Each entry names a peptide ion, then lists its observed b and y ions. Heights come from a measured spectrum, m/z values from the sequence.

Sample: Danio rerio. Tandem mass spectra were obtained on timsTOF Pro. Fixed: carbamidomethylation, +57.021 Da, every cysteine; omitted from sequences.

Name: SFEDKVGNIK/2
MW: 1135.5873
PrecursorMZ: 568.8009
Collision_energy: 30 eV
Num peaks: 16
235.11 26 b2
260.20 7 y2
364.15 29 b3
374.24 12 y3
431.26 54 y4
479.18 34 b4
530.33 89 y5
607.27 16 b5
658.42 70 y6
706.34 22 b6
763.36 34 b7
773.45 34 y7
877.41 51 b8
902.49 100 y8
990.49 58 b9
1049.56 25 y9

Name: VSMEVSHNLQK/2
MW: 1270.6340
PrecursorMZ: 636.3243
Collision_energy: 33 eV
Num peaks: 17
275.17 11 y2
318.15 27 b3
388.26 21 y3
447.19 94 b4
502.30 57 y4
546.26 20 b5
633.29 18 b6
639.36 68 y5
726.39 100 y6
770.35 13 b7
825.46 87 y7
884.39 34 b8
954.50 41 y8
997.48 10 b9
1085.54 26 y9
1125.54 22 b10
1172.57 10 y10

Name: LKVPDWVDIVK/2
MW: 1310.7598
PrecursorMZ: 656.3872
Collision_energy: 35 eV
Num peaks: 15
242.19 15 b2
246.18 9 y2
341.25 100 b3
359.27 12 y3
474.29 14 y4
553.33 4 b5
573.36 5 y5
739.41 4 b6
759.44 5 y6
838.48 4 b7
874.47 12 y7
953.51 8 b8
971.52 19 y8
1070.59 9 y9
1198.68 2 y10

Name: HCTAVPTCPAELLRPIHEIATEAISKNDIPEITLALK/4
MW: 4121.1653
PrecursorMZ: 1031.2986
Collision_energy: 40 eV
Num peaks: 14
298.10 48 b2
399.14 43 b3
470.18 29 b4
545.37 30 y5
569.25 65 b5
658.45 47 y6
721.42 31 y13(2+)
777.96 84 y14(2+)
803.90 100 b14(2+)
884.55 51 y8
908.96 51 b16(2+)
1134.07 11 b20(2+)
1226.70 42 y11
1441.83 20 y13

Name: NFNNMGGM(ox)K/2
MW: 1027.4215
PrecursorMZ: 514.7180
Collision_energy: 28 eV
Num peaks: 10
262.12 26 b2
351.17 83 y3
376.16 53 b3
408.19 100 y4
490.20 33 b4
539.23 20 y5
621.24 41 b5
653.27 45 y6
767.32 81 y7
914.39 22 y8

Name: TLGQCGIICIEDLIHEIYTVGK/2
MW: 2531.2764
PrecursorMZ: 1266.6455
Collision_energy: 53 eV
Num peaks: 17
272.16 62 b3
303.20 44 y3
400.22 69 b4
404.25 38 y4
560.25 92 b5
567.31 93 y5
617.27 33 b6
680.40 100 y6
730.36 82 b7
809.44 48 y7
843.44 62 b8
946.50 48 y8
1003.47 79 b9
1059.58 66 y9
1116.55 31 b10
1245.60 15 b11
1360.62 48 b12

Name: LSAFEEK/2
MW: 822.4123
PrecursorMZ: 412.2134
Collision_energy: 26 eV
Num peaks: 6
272.16 13 b3
276.16 34 y2
405.20 38 y3
552.27 21 y4
623.30 25 y5
710.34 100 y6

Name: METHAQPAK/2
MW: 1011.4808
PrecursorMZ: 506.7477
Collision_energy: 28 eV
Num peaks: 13
218.15 24 y2
261.09 21 b2
315.20 33 y3
362.14 34 b3
443.26 19 y4
499.20 49 b4
514.30 48 y5
570.23 100 b5
651.36 42 y6
698.29 22 b6
752.40 22 y7
795.35 36 b7
881.45 73 y8

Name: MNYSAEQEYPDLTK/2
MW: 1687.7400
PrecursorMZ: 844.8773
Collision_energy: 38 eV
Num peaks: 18
246.09 7 b2
248.16 4 y2
361.24 12 y3
409.15 44 b3
476.27 11 y4
496.19 34 b4
567.22 18 b5
573.32 100 y5
696.27 12 b6
736.39 30 y6
824.32 3 b7
865.43 25 y7
953.37 13 b8
993.49 20 y8
1116.43 9 b9
1122.53 15 y9
1193.57 3 y10
1280.60 15 y11

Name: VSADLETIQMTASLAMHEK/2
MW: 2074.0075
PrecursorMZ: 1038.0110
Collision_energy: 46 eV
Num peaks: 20
373.17 49 b4
413.21 54 y3
486.26 46 b5
544.25 19 y4
615.29 100 y5
615.30 28 b6
716.35 60 b7
728.38 23 y6
815.41 18 y7
829.43 35 b8
886.45 46 y8
957.49 20 b9
987.49 17 y9
1088.53 30 b10
1118.53 17 y10
1189.58 8 b11
1246.59 28 y11
1460.72 9 y13
1589.77 38 y14
1662.81 31 b16

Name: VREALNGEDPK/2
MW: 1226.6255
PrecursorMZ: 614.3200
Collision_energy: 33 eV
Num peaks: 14
244.17 98 y2
359.19 75 y3
385.22 20 b3
456.26 14 b4
488.24 24 y4
545.26 10 y5
569.34 8 b5
659.30 30 y6
683.38 23 b6
740.40 24 b7
772.38 28 y7
869.45 11 b8
972.46 8 y9
984.47 100 b9

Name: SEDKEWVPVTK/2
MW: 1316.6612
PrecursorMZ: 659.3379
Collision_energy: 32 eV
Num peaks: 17
217.08 1 b2
248.16 30 y2
332.11 12 b3
347.23 14 y3
444.28 100 y4
460.20 14 b4
543.35 27 y5
589.25 42 b5
729.43 26 y6
775.33 28 b6
858.47 30 y7
874.39 29 b7
971.45 7 b8
986.57 5 y8
1070.52 6 b9
1101.59 10 y9
1171.56 4 b10